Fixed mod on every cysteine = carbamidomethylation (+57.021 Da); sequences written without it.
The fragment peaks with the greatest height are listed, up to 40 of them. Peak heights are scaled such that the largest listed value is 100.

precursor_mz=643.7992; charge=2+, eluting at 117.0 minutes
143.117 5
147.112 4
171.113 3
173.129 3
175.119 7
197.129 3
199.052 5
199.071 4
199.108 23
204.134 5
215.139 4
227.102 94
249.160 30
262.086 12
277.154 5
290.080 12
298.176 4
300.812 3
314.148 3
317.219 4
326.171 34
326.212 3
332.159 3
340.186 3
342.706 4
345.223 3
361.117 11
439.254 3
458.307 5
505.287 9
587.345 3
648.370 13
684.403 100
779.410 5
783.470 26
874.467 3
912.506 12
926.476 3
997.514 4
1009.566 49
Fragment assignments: 147.112 = y1 | 204.134 = y2 | 262.086 = a2 | 290.080 = b2 | 317.219 = y3 | 361.117 = b3 | 648.370 = y6 | 779.410 = y7 | 926.476 = y8 | 997.514 = y9
Interpretation: CEAFMPFSIGK (90%)
Precursor error: +0.3 ppm
Backbone bonds with an ion: 7 of 10
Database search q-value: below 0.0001
Protein: Cytochrome P450 2B3 (Cyp2b3, P13107)
Position in protein: 423-433
Order not shown by the fragments: C1-E2, P6-S8
Another precursor seems to contribute: LYPEVPEILGR, charge 2, m/z 643.36; its peaks: 175.119 = y1 | 277.154 = b2 | 345.223 = y3 | 458.307 = y4 | 684.403 = y6 | 783.470 = y7 | 912.506 = y8 | 1009.566 = y9

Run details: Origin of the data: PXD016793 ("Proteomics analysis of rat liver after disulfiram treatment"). The sample was sourced from Rattus norvegicus. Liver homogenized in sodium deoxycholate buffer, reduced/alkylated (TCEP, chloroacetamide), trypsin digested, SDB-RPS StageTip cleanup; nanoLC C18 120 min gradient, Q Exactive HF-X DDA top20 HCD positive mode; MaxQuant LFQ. Experimental condition: strain: Sprague-Dawley; material: liver; treatment: none (standard diet alone); dose: 0 mg/kg body weight; medium: standard diet; time: 12 weeks. The digest was prepared with trypsin. Acquired with HCD fragmentation.